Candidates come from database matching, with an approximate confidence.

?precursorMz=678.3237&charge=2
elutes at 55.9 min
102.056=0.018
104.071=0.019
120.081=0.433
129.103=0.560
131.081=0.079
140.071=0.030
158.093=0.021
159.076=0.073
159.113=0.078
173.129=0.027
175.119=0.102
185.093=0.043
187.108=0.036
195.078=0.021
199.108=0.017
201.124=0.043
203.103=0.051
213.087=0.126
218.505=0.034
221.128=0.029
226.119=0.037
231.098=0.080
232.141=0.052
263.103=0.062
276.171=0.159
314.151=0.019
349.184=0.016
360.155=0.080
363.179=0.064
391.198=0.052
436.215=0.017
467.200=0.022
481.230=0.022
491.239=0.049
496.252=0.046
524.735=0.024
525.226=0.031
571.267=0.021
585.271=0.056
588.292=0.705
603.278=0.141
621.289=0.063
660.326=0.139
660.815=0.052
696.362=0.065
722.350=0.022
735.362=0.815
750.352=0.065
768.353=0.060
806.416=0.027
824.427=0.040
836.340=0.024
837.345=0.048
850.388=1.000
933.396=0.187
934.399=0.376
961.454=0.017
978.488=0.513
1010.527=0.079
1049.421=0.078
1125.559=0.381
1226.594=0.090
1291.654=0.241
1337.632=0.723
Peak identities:
y1 +R 175.119
y2 +G 232.141
y3 +M 363.179
y4 +Q 491.239
y5 +P 588.292
y6 +F 735.362
y7 +D 850.388
y8 +K 978.488
y9 +F 1125.559
y10 +T 1226.594
b2 +ET 231.098
b5 +FKD 621.289
b6 +F 768.353
y1-NH3 158.093
y5-NH3 571.267
y8-NH3 961.454
y8-NH3²⁺ 481.230
b2-H2O 213.087
b3-H2O 360.155
b5-H2O 603.278
b6-H2O 750.352
a1 102.056
a2 203.103
int PQ 226.119
int DF 263.103
int FK 276.171
int FKD 391.198
Imm-F 120.081
ID: ETFKDFPQMGR (confidence 0.99)
Modifications: none | Intensity explained: 61% | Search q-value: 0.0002 | Residues whose order the peaks leave open: none

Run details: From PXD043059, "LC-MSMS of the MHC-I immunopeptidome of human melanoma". The analysed material came from Homo sapiens. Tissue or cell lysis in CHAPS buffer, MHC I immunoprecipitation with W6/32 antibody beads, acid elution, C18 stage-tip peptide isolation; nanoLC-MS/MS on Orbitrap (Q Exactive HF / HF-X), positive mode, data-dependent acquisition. Sample conditions: extract: MHC class I immunoprecipitated peptides. The spectra come from peptides that were not subjected to protease digestion.